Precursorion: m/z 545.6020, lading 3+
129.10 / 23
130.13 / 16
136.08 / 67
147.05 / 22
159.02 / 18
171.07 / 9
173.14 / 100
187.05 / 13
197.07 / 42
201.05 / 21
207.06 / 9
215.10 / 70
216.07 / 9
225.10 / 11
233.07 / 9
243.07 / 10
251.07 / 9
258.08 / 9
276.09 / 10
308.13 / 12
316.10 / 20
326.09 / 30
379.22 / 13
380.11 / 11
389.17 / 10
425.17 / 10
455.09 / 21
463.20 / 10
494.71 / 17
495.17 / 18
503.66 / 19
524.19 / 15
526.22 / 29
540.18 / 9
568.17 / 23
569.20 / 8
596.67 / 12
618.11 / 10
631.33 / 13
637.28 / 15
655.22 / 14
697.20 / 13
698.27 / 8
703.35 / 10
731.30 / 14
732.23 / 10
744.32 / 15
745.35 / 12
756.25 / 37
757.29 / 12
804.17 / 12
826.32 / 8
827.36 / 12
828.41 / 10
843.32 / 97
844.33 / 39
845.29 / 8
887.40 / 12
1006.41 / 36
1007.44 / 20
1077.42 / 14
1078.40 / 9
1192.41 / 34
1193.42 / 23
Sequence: EITVDAYSTEHIEK
Confidence in the match: confident, 99%
Monoisotopic mass: 1633.7835 Da
Error: +0.4 ppm
Matched intensity: 54%
Backbone bonds with an ion: 11 of 13
Protein's organism: Trichodesmium erythraeum
Stretches of unproven order: E1-I2, T3-V4
Fragment matches:
129.10 / 23 [?]
130.13 / 16 [?]
136.08 / 67 [immonium Y]
147.05 / 22 [y1]
159.02 / 18 [?]
171.07 / 9 [?]
173.14 / 100 [?]
187.05 / 13 [?]
197.07 / 42 [?]
201.05 / 21 [?]
207.06 / 9 [?]
215.10 / 70 [a2]
216.07 / 9 [?]
225.10 / 11 [b2-H2O]
233.07 / 9 [?]
243.07 / 10 [b2]
251.07 / 9 [?]
258.08 / 9 [y2-H2O]
276.09 / 10 [y2]
308.13 / 12 [?]
316.10 / 20 [a3]
326.09 / 30 [b3-H2O]
379.22 / 13 [?]
380.11 / 11 [?]
389.17 / 10 [y3]
425.17 / 10 [b4-H2O]
455.09 / 21 [?]
463.20 / 10 [?]
494.71 / 17 [?]
495.17 / 18 [?]
503.66 / 19 [y8++]
524.19 / 15 [?]
526.22 / 29 [y4]
540.18 / 9 [?]
568.17 / 23 [?]
569.20 / 8 [?]
596.67 / 12 [y10++]
618.11 / 10 [?]
631.33 / 13 [?]
637.28 / 15 [y5-H2O or y11-H2O++]
655.22 / 14 [y5]
697.20 / 13 [?]
698.27 / 8 [?]
703.35 / 10 [?]
731.30 / 14 [?]
732.23 / 10 [?]
744.32 / 15 [?]
745.35 / 12 [?]
756.25 / 37 [y6]
757.29 / 12 [y6 iso1]
804.17 / 12 [?]
826.32 / 8 [y7-NH3]
827.36 / 12 [?]
828.41 / 10 [?]
843.32 / 97 [y7]
844.33 / 39 [y7 iso1]
845.29 / 8 [?]
887.40 / 12 [?]
1006.41 / 36 [y8]
1007.44 / 20 [y8 iso1]
1077.42 / 14 [y9]
1078.40 / 9 [y9 iso1]
1192.41 / 34 [y10]
1193.42 / 23 [y10 iso1]

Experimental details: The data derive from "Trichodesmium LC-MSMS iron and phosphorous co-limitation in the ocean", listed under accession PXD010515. Source species: Trichodesmium erythraeum IMS101. Recorded for this sample: strain: IMS101. Peptides were generated by digestion with trypsin. The experiment used Orbitrap Fusion as its mass spectrometer. MS2 resolution: low (0.5 m/z tolerance).